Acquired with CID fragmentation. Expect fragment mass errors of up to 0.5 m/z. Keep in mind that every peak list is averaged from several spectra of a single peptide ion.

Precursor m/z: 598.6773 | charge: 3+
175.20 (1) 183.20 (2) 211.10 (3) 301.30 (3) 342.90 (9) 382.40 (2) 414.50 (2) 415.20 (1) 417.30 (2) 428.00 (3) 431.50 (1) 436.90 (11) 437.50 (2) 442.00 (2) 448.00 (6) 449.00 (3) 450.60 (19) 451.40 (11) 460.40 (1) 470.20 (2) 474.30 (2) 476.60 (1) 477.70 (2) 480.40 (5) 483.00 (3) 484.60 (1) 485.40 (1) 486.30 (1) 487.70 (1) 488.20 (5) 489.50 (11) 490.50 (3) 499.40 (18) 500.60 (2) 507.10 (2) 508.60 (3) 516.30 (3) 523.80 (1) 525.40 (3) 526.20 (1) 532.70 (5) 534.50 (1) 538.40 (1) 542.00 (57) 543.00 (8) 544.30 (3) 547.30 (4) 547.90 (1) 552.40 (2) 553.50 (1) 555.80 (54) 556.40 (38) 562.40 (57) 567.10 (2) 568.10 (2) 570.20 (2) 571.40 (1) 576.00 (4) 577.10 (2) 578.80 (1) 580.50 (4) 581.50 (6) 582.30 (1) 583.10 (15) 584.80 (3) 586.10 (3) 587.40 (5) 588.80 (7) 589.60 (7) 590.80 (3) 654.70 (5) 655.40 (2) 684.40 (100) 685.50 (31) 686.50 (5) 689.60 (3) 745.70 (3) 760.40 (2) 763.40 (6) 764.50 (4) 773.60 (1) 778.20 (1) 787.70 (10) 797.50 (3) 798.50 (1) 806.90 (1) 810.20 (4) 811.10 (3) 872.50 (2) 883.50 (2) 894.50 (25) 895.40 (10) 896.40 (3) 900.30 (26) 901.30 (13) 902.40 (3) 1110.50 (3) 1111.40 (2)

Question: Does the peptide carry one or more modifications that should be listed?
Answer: No modifications to list.

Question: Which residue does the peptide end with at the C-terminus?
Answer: R (arginine).

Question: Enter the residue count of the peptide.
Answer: The peptide has 15 residues.

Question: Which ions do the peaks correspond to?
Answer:
y6 684.40
y6^2 342.90
y7 +L 797.50
y8 +P 894.50
y8^2 448.00
y9^2 +H 516.30
b6 763.40
b7 +H 900.30
b7^2 450.60
b8^2 +P 499.40
b9 +L 1110.50
b9^2 555.80
b12^3 +LEL 489.50
y6 iso1 685.50
b6 iso1 764.50
y7 iso1 798.50
y8 iso1 895.40
b7 iso1 901.30
b9 iso1 1111.40

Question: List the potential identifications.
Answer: KPITHWHPLLELPGR (confidence 99%)

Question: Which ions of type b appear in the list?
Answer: b6, b7, b8, b9 and b12.

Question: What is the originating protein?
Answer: Synaptotagmin-10 (Syt10, O08625), residues 490 to 504.

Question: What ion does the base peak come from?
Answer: m/z 684.40 = y6; the last 6 residues (LELPGR), charge 1+.

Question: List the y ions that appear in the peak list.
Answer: y6, y7, y8 and y9.